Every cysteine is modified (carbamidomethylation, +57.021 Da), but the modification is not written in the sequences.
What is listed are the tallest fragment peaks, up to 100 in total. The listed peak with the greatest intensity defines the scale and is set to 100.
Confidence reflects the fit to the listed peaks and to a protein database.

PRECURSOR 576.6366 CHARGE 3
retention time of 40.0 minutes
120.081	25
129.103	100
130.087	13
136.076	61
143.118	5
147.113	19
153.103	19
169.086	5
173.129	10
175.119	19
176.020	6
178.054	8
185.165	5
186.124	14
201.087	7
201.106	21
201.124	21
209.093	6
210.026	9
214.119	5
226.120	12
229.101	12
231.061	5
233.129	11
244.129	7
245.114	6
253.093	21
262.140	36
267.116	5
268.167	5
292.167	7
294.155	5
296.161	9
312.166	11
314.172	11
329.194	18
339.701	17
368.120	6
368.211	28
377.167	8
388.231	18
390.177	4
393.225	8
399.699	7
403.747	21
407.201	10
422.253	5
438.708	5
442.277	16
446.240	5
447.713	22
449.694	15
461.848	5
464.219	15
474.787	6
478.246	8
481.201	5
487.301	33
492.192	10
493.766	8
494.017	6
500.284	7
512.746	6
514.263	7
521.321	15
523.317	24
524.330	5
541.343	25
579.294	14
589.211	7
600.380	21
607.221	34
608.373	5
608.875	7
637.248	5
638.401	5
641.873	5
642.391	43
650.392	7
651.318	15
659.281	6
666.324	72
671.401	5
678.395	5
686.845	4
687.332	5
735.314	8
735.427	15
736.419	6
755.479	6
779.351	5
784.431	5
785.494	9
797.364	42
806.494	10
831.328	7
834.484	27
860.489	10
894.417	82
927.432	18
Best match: [Acetyl]-ASIKVHGVPMSTATMR - 99%
Cleavages seen: 10 of 15
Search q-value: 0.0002
Residues the ladder does not order: A1-S2, K4-H6, A13-M15
Annotation:
- y(1), 175.119
- y(4), 478.246
- y(5), 579.294
- y(6), 666.324
- y(7), 797.364
- y(8), 894.417
- y(8)++, 447.713
- b(2), 201.087
- b(3), 314.172
- b(6), 678.395
- b(6)++, 339.701
- b(7)++, 368.211
- b(8), 834.484
- y(3)-NH3, 390.177
- y(7)-H2O, 779.351
- y(8)-H2O++, 438.708
- b(3)-H2O, 296.161
- a(8), 806.494
- VHG internal, 294.155
- VHGV internal, 393.225
- KVHG internal, 422.253

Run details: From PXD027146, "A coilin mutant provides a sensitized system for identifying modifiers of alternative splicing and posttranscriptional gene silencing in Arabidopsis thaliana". The sample was obtained from Arabidopsis thaliana. Experimental condition: strain: Col-0; material: seedlings; time: 2 weeks old. Protein digestion was performed with trypsin. Peptides were fragmented with HCD and the spectra were recorded on Q Exactive.